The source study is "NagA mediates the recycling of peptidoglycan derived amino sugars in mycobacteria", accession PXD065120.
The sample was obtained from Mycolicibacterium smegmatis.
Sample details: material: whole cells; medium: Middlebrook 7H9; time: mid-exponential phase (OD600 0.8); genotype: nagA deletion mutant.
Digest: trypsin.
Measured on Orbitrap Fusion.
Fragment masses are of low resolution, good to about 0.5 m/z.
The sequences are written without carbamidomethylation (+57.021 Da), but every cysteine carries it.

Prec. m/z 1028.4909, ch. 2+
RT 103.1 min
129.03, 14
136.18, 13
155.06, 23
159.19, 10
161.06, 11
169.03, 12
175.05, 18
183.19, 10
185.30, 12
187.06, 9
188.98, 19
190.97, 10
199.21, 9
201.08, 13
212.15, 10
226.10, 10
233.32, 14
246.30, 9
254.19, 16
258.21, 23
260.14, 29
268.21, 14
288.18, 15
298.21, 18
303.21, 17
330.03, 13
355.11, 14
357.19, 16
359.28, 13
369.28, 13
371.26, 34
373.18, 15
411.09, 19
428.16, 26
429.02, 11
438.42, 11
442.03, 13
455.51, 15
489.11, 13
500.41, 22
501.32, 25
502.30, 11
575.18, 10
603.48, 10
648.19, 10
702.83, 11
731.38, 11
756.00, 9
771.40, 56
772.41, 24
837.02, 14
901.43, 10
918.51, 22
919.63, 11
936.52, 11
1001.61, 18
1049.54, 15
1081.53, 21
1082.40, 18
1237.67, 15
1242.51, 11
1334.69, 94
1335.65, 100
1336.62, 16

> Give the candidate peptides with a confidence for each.
GMAFSVEPGVYFPGQWGAR
Match confidence: firm, 99%

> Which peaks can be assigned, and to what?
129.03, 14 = unknown
136.18, 13 = imm. Y
155.06, 23 = unknown
159.19, 10 = imm. W
161.06, 11 = a2+
169.03, 12 = unknown
175.05, 18 = y1+
183.19, 10 = unknown
185.30, 12 = unknown
187.06, 9 = unknown
188.98, 19 = b2+
190.97, 10 = unknown
199.21, 9 = unknown
201.08, 13 = unknown
212.15, 10 = unknown
226.10, 10 = unknown
233.32, 14 = unknown
246.30, 9 = y2+
254.19, 16 = unknown
258.21, 23 = unknown
260.14, 29 = b3+
268.21, 14 = unknown
288.18, 15 = unknown
298.21, 18 = unknown
303.21, 17 = y3+
330.03, 13 = unknown
355.11, 14 = unknown
357.19, 16 = unknown
359.28, 13 = unknown
369.28, 13 = unknown
371.26, 34 = unknown
373.18, 15 = unknown
411.09, 19 = unknown
428.16, 26 = unknown
429.02, 11 = unknown
438.42, 11 = unknown
442.03, 13 = unknown
455.51, 15 = unknown
489.11, 13 = unknown
500.41, 22 = unknown
501.32, 25 = unknown
502.30, 11 = unknown
575.18, 10 = unknown
603.48, 10 = unknown
648.19, 10 = unknown
702.83, 11 = unknown
731.38, 11 = unknown
756.00, 9 = unknown
771.40, 56 = y7+
772.41, 24 = y7+ iso1
837.02, 14 = unknown
901.43, 10 = y8-NH3+
918.51, 22 = y8+
919.63, 11 = y8+ iso1
936.52, 11 = unknown
1001.61, 18 = unknown
1049.54, 15 = unknown
1081.53, 21 = y9+
1082.40, 18 = y9+ iso1
1237.67, 15 = y11+
1242.51, 11 = unknown
1334.69, 94 = y12+
1335.65, 100 = unknown
1336.62, 16 = unknown